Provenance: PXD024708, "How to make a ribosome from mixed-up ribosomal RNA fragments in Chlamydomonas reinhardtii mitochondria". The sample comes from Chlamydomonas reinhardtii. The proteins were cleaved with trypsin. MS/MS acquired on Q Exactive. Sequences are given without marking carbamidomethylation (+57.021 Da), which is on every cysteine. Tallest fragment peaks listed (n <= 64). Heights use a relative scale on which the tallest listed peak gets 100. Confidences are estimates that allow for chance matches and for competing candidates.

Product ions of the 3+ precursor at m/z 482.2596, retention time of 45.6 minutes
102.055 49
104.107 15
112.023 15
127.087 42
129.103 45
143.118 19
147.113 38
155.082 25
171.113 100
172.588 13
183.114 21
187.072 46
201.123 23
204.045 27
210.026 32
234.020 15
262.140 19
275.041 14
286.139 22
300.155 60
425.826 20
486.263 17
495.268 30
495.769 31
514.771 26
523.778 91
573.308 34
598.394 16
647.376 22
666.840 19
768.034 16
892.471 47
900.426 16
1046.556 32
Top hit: LGEVGPSGTSGKLDK, near certain, 99%
Modifications: none | Calculated mass: 1443.7569 Da | Mass error: +0.0 ppm | Matched intensity: 75% | Bond coverage: 8 of 14 | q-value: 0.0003 | Observed mass: 1443.757 Da | Order taken from the database: L1-G2, S7-T9, S10-L13
Interpreted peaks:
102.06 imm E
127.09 GP-CO internal
129.10 y1-H2O
143.12 a2
147.11 y1
155.08 GP internal
171.11 b2
187.07 GE internal
262.14 y2
286.14 GEV internal
300.16 b3
486.26 y10-H2O(2+)
495.27 y10(2+)
495.77 y10(2+) iso1
514.77 y11-H2O(2+)
523.78 y11(2+)
573.31 y12(2+)
647.38 y6
892.47 y9
1046.56 y11